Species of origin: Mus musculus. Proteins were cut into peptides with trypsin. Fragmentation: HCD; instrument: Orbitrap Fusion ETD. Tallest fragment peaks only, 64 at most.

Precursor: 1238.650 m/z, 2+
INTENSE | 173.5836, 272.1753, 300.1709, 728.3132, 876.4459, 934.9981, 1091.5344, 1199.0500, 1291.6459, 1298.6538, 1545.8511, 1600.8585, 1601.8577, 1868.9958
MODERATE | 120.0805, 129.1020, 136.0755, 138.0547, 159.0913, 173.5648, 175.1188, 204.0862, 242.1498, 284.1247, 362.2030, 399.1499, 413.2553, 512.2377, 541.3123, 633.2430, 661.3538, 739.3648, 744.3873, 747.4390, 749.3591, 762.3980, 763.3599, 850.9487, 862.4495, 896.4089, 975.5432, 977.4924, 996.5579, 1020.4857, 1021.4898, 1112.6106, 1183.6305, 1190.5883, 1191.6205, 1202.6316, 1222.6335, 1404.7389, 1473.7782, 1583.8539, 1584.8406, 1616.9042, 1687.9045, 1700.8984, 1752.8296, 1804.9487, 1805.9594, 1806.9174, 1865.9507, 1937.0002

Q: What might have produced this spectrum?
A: WILQMGFPVITVNTNTGEISQK
ID confidence: 0.99

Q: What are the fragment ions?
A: 120.0805: Imm-F, 129.1020: y1-H2O, 159.0913: Imm-W, 272.1753: a2, 300.1709: b2, 362.2030: y3, 413.2553: b3, 541.3123: b4, 661.3538: y6, 744.3873: y7-H2O, 762.3980: y7, 876.4459: b7, 977.4924: y9, 1091.5344: y10, 1291.6459: y12, 1404.7389: y13, 1600.8585: b14, 1601.8577: b14 isotope, 1804.9487: y17, 1805.9594: y17 isotope

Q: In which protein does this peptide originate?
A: Aminopeptidase N (Anpep, P97449), residues 543 to 564.

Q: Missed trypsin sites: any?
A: No.